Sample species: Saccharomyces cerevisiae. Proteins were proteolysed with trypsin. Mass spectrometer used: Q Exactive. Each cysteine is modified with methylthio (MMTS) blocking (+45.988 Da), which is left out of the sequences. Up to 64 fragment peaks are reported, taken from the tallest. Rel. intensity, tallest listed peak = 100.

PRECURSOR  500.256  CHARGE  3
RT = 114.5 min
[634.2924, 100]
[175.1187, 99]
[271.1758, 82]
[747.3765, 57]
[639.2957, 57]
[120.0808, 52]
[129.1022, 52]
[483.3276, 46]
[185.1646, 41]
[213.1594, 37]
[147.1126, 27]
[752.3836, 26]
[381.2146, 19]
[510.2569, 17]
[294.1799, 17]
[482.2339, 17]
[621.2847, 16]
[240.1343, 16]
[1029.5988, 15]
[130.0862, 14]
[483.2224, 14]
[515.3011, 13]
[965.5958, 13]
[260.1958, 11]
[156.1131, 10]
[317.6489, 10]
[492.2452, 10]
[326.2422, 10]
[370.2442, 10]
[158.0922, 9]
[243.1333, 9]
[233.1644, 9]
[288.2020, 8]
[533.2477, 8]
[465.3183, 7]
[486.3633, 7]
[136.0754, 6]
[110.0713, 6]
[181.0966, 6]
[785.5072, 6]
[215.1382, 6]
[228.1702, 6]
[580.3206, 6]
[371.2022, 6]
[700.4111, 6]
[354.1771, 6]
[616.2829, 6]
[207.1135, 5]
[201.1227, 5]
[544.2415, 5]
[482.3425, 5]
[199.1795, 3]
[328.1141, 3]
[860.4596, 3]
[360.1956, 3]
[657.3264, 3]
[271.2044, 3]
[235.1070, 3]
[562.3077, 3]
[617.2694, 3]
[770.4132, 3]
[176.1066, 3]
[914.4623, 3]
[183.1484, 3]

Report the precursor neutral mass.
The value is 1497.746 Da, the product of (m/z − 1.00728) and 3.

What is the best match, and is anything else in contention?
TNRFDIIEESFK, probability 99%

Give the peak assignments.
120.08 → Imm-F
129.10 → y1-H2O
130.09 → y1-NH3
147.11 → y1
207.11 → int SF-CO
215.14 → int IE-CO
235.11 → int SF
243.13 → int IE
294.18 → y2
317.65 → b5++
381.21 → y3
482.23 → y8-NH3++
492.25 → y4-H2O
510.26 → y4
533.25 → int NRFD
616.28 → b5-H2O
617.27 → b5-NH3
621.28 → y5-H2O
634.29 → b5
639.30 → y5
747.38 → b6
752.38 → y6
860.46 → b7

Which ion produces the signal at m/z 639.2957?
m/z 639.2957 is y5: the last 5 residues (EESFK), charge 1+.